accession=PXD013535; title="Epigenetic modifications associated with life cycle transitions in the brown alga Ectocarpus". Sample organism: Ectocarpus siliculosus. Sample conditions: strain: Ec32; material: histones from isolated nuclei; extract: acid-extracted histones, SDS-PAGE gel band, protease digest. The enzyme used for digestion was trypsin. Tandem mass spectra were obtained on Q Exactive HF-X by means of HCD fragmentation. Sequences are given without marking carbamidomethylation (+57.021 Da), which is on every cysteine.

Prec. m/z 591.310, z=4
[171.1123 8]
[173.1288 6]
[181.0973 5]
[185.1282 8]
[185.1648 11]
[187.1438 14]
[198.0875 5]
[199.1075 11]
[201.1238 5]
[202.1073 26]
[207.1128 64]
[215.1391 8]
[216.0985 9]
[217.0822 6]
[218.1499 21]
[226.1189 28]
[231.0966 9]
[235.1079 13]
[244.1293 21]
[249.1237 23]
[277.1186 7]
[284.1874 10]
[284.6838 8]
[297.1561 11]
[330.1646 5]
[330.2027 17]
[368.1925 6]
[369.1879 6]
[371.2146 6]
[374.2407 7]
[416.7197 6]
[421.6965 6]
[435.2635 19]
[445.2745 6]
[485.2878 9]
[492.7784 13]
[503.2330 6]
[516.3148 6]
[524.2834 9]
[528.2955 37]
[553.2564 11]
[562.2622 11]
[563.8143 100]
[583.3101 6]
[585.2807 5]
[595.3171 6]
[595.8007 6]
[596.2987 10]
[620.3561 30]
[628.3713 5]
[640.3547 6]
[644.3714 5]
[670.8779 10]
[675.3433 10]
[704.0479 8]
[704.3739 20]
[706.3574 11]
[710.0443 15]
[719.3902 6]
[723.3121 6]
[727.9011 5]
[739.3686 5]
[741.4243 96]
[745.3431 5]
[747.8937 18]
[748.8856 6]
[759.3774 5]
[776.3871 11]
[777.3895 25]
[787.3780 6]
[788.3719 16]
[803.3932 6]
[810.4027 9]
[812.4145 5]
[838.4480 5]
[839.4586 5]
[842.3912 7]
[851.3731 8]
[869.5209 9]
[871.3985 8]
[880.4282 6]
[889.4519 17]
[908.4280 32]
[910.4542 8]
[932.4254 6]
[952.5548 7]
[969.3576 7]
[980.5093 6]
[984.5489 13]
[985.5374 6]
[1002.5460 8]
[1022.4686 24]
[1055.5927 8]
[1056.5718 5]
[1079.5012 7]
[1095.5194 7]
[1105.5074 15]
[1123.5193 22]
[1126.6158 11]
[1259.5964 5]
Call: AYSLRDAMNTLAADKPQAAGVAK
Posterior probability: 0.99
Elemental formula: C101H168N30O33S
Neutral mass: 2361.211 Da
Residues whose order the peaks leave open: A1-Y2, S3-D6, G20-V21
Fragment matches: [(218.1499, "y2"), (374.2407, "y4"), (445.2745, "y5"), (516.3148, "y6"), (644.3714, "y7"), (741.4243, "y8"), (371.2146, "y8++"), (869.5209, "y9"), (435.2635, "y9++"), (984.5489, "y10"), (492.7784, "y10++"), (1055.5927, "y11"), (528.2955, "y11++"), (1126.6158, "y12"), (563.8143, "y12++"), (620.3561, "y13++"), (670.8779, "y14++"), (727.9011, "y15++"), (710.0443, "y21+++"), (235.1079, "b2"), (706.3574, "b6"), (777.3895, "b7"), (908.4280, "b8"), (1022.4686, "b9"), (1123.5193, "b10"), (562.2622, "b10++"), (739.3686, "b22+++"), (201.1238, "y2-NH3"), (719.3902, "y15-NH3++"), (759.3774, "b7-H2O"), (1105.5074, "b10-H2O"), (553.2564, "b10-H2O++"), (207.1128, "a2"), (880.4282, "a8"), (1095.5194, "a10"), (171.1123, "int VA"), (185.1282, "int LA"), (187.1438, "int TL-CO"), (198.0875, "int NT-H2O"), (215.1391, "int TL"), (216.0985, "int NT"), (226.1189, "int PQ"), (244.1293, "int DK"), (297.1561, "int PQA"), (368.1925, "int PQAA"), (524.2834, "int PQAAGV")]